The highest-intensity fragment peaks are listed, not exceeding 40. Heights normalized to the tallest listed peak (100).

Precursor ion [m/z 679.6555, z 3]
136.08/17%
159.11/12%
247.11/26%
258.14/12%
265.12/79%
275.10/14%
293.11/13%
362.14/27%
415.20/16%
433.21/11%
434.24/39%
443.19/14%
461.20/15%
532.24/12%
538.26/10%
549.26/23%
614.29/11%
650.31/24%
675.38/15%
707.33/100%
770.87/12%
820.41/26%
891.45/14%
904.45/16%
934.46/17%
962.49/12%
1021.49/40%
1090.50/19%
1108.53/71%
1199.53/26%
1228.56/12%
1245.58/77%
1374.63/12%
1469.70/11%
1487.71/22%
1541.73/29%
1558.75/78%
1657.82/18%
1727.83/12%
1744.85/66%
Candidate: EYSVALEHSSNLGTDSTAR
Probability: 99%
Molecular formula: C84H133N25O34; Theoretical neutral mass: 2035.9447 Da; Intensity explained: 86%; Bond coverage: 14 of 18; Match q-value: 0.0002; Residues whose order the peaks leave open: E1-Y2, S16-R19
Matched peaks:
136.08/17% = Imm-Y
159.11/12% = ?
247.11/26% = ?
258.14/12% = int. SVA
265.12/79% = a2
275.10/14% = b2-H2O
293.11/13% = b2
362.14/27% = b3-H2O
415.20/16% = ?
433.21/11% = ?
434.24/39% = y4
443.19/14% = ?
461.20/15% = b4-H2O
532.24/12% = b5-H2O
538.26/10% = ?
549.26/23% = y5
614.29/11% = y12-H2O²⁺
650.31/24% = y6
675.38/15% = ?
707.33/100% = y7
770.87/12% = y15-H2O²⁺
820.41/26% = y8
891.45/14% = ?
904.45/16% = ?
934.46/17% = y9
962.49/12% = ?
1021.49/40% = y10
1090.50/19% = y11-H2O
1108.53/71% = y11
1199.53/26% = b11-H2O
1228.56/12% = y12-NH3
1245.58/77% = y12
1374.63/12% = y13
1469.70/11% = y14-H2O
1487.71/22% = y14
1541.73/29% = y15-NH3
1558.75/78% = y15
1657.82/18% = y16
1727.83/12% = y17-NH3
1744.85/66% = y17

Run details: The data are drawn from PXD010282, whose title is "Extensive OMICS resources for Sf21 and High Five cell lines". Species listed for the study: Spodoptera frugiperda and Trichoplusia ni. Recorded for this sample: strain: High Five; material: cells; extract: tryptic peptides, high pH reversed-phase prefractionated; method: MaxQuant Andromeda peak list, HCD FTMS. Protein digestion was performed with trypsin. Fragment m/z values are singly charged equivalents where a charge could be assigned, and as recorded otherwise.